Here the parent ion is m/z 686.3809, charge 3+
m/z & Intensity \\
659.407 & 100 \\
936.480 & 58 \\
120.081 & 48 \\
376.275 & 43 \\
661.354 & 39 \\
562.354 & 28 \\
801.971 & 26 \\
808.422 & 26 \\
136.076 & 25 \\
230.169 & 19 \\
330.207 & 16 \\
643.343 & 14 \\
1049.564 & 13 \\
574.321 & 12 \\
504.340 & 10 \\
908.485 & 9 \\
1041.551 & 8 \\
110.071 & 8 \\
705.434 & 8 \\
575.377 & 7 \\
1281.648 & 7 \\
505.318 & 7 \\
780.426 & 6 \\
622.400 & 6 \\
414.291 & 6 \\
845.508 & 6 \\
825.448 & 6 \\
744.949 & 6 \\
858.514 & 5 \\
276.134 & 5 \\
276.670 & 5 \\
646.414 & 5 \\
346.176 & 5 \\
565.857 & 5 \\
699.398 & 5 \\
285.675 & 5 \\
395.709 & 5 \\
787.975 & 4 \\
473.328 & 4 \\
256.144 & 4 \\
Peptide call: [+229.1629]-ALC[+57.0215]SFQIYSVPWK[+229.1629]
Confidence in the match: firm
Mods: a TMT 6/10/11-plex tag on the N-terminus, carbamidomethylation on C3 and a TMT 6/10/11-plex tag on K13; Precursor mass error: -0.6 ppm; Intensity explained: 77%; Bonds covered: 10 of 12; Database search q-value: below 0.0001; Organism: Mus musculus; Observed mass: 2056.121 Da; Residues whose order the peaks leave open: A1-L2, S9-V10
Matched peaks: 376.275 y(1), 562.354 y(2), 659.407 y(3), 330.207 y(3)++, 845.508 y(5), 414.291 b(2), 574.321 b(3), 661.354 b(4), 808.422 b(5), 936.480 b(6), 1049.564 b(7), 643.343 b(4)-H2O, 1281.648 b(9)-H2O, 780.426 a(5), 908.485 a(6), 276.134 int(FQ), 120.081 imm F, 136.076 imm Y, 230.169 whole tag

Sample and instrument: The sample was sourced from Mus musculus. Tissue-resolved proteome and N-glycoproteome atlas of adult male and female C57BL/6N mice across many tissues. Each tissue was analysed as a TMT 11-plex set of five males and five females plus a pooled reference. Experimental condition: strain: C57BL/6N; sex: male and female mixed in TMT set. Cleavage enzyme: trypsin. The fragmentation method was HCD, and the measurements were made on Orbitrap Exploris 240.